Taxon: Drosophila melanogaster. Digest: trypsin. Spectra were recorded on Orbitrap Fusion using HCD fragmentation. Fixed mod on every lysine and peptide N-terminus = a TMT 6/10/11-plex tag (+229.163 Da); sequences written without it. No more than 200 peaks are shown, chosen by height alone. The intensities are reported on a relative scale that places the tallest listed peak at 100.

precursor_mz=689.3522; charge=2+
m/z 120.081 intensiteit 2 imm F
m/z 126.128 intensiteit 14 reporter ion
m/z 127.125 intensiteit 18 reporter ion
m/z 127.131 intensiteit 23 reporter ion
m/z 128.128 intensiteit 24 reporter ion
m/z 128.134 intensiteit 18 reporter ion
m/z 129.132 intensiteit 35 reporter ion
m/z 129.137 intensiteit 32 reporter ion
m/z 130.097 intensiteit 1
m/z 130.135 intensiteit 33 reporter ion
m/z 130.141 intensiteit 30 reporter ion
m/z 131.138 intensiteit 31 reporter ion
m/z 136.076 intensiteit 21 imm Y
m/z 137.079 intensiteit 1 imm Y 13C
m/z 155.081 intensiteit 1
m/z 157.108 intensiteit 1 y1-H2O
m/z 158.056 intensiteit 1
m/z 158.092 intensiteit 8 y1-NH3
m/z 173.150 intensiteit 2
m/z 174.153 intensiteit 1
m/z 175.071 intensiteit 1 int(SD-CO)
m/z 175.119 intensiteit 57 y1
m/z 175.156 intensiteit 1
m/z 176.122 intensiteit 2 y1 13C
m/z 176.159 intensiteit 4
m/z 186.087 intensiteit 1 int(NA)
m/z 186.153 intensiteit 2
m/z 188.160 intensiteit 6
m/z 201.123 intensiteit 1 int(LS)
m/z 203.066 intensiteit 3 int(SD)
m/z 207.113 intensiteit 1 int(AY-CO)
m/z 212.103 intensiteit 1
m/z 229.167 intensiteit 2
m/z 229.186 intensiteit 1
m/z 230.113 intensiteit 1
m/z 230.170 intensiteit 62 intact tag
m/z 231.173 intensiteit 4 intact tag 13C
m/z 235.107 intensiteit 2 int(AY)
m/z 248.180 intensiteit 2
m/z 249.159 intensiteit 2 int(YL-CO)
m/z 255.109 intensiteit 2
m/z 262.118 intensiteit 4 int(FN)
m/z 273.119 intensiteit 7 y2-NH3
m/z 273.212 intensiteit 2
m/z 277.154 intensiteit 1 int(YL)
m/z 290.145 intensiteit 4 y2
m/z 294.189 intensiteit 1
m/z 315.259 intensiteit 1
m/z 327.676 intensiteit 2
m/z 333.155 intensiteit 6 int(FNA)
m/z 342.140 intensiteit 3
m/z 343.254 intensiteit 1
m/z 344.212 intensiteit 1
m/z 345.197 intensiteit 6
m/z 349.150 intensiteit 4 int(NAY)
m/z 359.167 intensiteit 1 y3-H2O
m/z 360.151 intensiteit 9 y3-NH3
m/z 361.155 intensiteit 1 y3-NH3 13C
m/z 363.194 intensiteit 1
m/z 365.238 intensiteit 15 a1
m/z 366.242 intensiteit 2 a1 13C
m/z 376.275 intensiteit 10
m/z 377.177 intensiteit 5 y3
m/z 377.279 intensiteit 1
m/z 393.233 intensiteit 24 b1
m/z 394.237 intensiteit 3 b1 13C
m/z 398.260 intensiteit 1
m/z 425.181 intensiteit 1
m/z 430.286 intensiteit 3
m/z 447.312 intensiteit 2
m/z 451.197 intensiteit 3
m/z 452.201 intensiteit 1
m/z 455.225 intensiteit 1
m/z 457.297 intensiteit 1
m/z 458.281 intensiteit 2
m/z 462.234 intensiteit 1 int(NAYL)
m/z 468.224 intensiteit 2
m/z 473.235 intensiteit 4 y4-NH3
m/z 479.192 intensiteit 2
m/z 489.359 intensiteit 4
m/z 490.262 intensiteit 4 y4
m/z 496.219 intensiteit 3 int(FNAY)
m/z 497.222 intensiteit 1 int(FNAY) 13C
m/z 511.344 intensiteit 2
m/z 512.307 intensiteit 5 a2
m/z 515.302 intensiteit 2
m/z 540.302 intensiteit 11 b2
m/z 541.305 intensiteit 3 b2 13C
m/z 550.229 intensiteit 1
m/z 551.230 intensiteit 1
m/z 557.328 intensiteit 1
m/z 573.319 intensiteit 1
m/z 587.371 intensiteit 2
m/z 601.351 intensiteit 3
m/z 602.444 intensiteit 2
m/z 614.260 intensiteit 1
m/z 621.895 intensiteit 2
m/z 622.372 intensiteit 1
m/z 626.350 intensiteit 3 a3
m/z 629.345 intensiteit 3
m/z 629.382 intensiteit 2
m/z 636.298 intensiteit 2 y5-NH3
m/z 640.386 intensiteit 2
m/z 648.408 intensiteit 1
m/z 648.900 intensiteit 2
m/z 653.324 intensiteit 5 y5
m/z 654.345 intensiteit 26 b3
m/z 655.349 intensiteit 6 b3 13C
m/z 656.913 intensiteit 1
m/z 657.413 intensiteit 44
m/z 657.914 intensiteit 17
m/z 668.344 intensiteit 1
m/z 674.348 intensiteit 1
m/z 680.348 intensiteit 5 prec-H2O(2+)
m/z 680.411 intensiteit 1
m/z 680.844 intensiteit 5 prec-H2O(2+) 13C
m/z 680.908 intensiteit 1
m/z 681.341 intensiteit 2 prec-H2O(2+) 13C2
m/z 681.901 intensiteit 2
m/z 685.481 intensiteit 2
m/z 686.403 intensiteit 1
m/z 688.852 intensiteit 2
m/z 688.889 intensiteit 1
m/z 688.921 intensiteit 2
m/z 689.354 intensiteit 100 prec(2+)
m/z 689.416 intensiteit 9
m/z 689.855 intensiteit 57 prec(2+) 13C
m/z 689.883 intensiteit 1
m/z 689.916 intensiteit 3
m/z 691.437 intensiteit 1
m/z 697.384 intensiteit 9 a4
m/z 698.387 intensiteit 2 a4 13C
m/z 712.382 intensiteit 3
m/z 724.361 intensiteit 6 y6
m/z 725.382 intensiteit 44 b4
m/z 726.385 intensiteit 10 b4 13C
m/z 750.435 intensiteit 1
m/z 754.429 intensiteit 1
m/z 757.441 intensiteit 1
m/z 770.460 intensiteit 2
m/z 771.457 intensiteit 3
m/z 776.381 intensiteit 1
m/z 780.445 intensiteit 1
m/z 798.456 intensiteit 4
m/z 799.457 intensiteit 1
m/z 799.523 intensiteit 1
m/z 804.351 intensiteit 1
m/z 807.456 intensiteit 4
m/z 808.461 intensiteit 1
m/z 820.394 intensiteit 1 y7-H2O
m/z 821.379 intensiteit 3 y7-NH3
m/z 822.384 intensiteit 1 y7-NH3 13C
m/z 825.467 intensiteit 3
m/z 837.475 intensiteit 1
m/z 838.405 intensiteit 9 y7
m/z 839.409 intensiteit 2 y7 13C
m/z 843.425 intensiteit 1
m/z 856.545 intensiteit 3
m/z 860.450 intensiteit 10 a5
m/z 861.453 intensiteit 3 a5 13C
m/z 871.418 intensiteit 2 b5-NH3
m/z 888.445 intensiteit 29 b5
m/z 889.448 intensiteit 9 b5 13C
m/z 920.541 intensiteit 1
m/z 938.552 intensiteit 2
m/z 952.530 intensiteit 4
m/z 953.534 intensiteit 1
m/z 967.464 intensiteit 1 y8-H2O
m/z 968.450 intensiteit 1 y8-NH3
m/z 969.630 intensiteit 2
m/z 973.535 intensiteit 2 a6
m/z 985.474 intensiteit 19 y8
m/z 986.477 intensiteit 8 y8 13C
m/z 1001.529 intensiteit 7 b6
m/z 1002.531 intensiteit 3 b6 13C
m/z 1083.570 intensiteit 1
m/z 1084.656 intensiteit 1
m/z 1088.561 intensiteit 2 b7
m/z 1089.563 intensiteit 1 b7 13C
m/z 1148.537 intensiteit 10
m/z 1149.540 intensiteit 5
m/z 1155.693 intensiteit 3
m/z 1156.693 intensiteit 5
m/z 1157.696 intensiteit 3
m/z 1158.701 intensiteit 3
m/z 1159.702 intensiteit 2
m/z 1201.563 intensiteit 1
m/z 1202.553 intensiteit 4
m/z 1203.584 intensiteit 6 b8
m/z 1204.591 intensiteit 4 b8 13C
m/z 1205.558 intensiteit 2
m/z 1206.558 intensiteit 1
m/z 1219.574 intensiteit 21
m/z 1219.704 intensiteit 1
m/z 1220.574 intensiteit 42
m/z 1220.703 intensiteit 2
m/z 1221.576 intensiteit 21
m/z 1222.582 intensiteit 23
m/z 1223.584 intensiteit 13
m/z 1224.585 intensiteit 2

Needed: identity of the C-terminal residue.
Residue: arginine (R).

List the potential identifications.
YFNAYLSDR
Confidence in the match: firm, 99%